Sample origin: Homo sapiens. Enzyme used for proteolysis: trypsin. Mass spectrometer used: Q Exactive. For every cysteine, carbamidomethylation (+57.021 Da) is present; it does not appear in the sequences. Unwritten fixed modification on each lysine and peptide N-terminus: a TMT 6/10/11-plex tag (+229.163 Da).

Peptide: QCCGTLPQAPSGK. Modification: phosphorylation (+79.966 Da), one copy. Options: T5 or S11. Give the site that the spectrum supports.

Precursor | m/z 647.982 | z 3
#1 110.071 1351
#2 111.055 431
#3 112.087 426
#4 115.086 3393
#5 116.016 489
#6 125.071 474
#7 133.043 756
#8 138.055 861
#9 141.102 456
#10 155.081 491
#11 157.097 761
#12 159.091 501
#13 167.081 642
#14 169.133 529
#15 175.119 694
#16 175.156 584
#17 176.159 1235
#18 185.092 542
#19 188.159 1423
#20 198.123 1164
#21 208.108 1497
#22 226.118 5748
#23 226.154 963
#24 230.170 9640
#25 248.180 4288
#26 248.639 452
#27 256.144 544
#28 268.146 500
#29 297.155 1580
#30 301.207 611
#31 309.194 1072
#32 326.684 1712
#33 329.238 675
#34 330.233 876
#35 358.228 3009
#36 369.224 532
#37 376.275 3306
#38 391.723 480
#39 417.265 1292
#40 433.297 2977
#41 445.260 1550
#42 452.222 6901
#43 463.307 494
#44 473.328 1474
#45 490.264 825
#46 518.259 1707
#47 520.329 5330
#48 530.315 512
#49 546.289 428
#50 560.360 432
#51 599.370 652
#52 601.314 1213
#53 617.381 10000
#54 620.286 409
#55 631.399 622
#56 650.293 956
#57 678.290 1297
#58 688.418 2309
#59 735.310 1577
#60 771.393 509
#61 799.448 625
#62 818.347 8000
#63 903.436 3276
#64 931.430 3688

With the modification on T5 there is a fit to y3+ at 520.329, y4+ at 617.381 and y5+ at 688.418; with it on S11 there is not. The answer is T5, corresponding to QCCGT[Phospho]LPQAPSGK.

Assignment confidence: 99%
What each peak is: 133.043 (immonium C(cam)), 157.097 (internal-PS-CO), 167.081 (internal-PS-H2O), 185.092 (internal-PS), 198.123 (internal-PQ-CO), 226.118 (internal-PQ), 230.170 (tag ion), 297.155 (internal-PQA), 309.194 (y4++), 330.233 (a1+), 358.228 (b1+), 376.275 (y1+), 433.297 (y2+), 490.264 (a2+), 518.259 (b2+), 520.329 (y3+), 599.370 (y4-H2O+), 617.381 (y4+), 650.293 (a3+), 678.290 (b3+), 688.418 (y5+), 735.310 (b4+), 799.448 (y6-NH3+), 818.347 (b5-H3PO4+), 931.430 (b6-H3PO4+)